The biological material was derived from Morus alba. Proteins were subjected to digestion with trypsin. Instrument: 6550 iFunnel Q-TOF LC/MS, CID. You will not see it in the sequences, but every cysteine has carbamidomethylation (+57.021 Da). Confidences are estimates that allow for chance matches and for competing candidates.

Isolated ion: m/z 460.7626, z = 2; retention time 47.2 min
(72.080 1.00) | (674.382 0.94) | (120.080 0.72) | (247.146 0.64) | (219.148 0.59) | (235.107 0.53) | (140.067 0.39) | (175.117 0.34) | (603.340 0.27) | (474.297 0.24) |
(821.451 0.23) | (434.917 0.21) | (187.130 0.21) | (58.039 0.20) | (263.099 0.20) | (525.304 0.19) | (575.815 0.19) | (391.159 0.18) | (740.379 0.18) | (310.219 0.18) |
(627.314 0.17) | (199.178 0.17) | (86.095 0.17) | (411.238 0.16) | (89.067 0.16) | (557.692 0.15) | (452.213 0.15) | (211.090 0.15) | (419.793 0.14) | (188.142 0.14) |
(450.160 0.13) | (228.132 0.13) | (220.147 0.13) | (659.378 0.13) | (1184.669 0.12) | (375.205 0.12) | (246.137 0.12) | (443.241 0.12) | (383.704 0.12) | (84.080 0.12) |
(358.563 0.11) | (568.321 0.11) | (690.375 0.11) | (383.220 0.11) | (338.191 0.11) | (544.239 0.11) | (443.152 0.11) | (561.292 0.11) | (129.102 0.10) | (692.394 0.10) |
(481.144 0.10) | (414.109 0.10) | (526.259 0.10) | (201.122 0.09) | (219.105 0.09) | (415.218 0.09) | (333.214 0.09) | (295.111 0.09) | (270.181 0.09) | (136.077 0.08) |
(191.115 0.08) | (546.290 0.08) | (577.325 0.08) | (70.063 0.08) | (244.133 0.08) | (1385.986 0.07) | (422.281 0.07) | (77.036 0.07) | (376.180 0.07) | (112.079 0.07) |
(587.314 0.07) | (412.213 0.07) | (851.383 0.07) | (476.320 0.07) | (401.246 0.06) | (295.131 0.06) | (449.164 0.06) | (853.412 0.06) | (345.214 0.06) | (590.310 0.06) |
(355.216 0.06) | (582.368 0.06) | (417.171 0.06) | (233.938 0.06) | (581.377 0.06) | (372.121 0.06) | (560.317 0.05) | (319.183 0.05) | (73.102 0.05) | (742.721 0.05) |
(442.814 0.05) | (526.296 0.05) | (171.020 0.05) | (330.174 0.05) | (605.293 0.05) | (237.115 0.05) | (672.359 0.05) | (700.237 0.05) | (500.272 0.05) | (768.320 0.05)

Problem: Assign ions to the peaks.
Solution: 72.080: imm. V; 86.095: imm. L/I; 120.080: imm. F; 175.117: y(1); 219.148: a(2); 247.146: b(2); 474.297: y(4); 603.340: y(5); 674.382: y(6); 821.451: y(7)

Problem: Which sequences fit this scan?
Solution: VFAESVLR (confidence 95%)

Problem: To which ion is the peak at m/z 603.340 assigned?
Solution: The peak at m/z 603.340 comes from y(5), that is, the last 5 residues (ESVLR), charge 1+.